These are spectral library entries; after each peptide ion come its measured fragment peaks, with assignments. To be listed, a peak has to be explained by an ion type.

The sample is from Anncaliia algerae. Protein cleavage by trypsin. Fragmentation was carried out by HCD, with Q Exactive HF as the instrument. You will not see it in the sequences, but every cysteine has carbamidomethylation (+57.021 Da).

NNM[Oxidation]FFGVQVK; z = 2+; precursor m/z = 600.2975
824.469: 0.435 y7
677.396: 0.563 y6
530.330: 0.710 y5
456.290: 0.291 y4-17
285.155: 0.248 internal GVQ
246.182: 0.254 y2
229.093: 0.236 b2
147.113: 0.575 y1
130.086: 0.447 y1-17
129.102: 1.000 y1-18
120.081: 0.429 imm(F)
Match confidence: 99%

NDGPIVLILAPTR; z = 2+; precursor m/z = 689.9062
882.574: 0.478 y8
783.504: 1.000 y7
670.422: 0.593 y6
557.338: 0.417 y5
444.257: 0.465 y4
373.220: 0.407 y3
356.192: 0.163 y3-17
310.211: 0.175 internal PIV
230.076: 0.297 b2
175.119: 0.208 y1
155.081: 0.181 internal GP
Match confidence: 99%

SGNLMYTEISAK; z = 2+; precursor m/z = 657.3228
942.456: 0.577 y8
811.420: 0.969 y7
648.349: 0.492 y6
418.266: 0.208 y4
394.159: 0.193 internal YTE
372.190: 0.283 b4
344.191: 0.197 a4
305.182: 0.585 y3
259.103: 1.000 b3
218.149: 0.188 y2
200.139: 0.336 y2-18
147.113: 0.426 y1
145.061: 0.414 b2
136.075: 0.263 imm(Y)
130.086: 0.218 y1-17
129.102: 0.652 y1-18
Match confidence: 99%

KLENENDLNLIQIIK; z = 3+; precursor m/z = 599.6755
1070.514: 0.172 b9
1053.469: 0.072 b9-17
956.460: 0.094 b8
843.382: 1.000 b7
841.550: 0.358 y7
825.360: 0.060 b7-18
824.524: 0.149 y7-17
727.505: 0.318 y6
614.423: 0.582 y5
614.317: 0.102 b5
592.292: 0.075 b10^2+
501.337: 0.310 y4
484.315: 0.166 y4-17
483.330: 0.106 y4-18
473.158: 0.059 internal NEND
469.272: 0.067 internal NLIQ
468.316: 0.113 internal LIQI
468.246: 0.103 b4-17
422.193: 0.097 b7^2+
373.281: 0.186 y3
371.227: 0.179 b3
355.233: 0.362 internal LIQ
341.218: 0.129 internal LNL
260.197: 0.257 y2
244.093: 0.089 internal EN
242.185: 0.091 b2
242.150: 0.359 internal IQ
230.075: 0.069 internal ND
228.134: 0.236 internal LN
227.175: 0.102 internal LI
214.155: 0.172 internal IQ-28
200.139: 0.208 internal LN-28
199.180: 0.119 internal LI-28
147.113: 0.466 y1
130.086: 0.236 y1-17
129.102: 0.515 y1-18
102.055: 0.125 imm(E)
101.072: 0.096 imm(Q)
Match confidence: 99%

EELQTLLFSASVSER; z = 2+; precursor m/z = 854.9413
1209.639: 0.616 y11
1108.610: 0.345 y10
995.512: 1.000 y9
882.435: 0.938 y8
735.365: 0.413 y7
697.333: 0.319 b6-17
259.091: 0.617 b2
175.119: 0.386 y1
120.081: 0.294 imm(F)
Match confidence: 99%

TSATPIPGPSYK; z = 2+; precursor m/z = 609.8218
1030.558: 0.038 y10
959.518: 0.059 y9
858.474: 0.306 y8
648.335: 1.000 y6
630.327: 0.073 y6-18
494.263: 0.072 y4
361.170: 0.090 b4
343.161: 0.078 b4-18
312.191: 0.035 internal TPI
260.124: 0.130 b3
242.114: 0.370 b3-18
211.144: 0.043 internal PI
199.106: 0.031 internal TP
189.087: 0.195 b2
183.149: 0.116 internal PI-28
173.093: 0.105 internal AT
171.077: 0.201 b2-18
161.092: 0.099 a2
147.113: 0.089 y1
145.097: 0.040 internal AT-28
136.076: 0.210 imm(Y)
130.086: 0.037 y1-17
129.102: 0.167 y1-18
Match confidence: 99%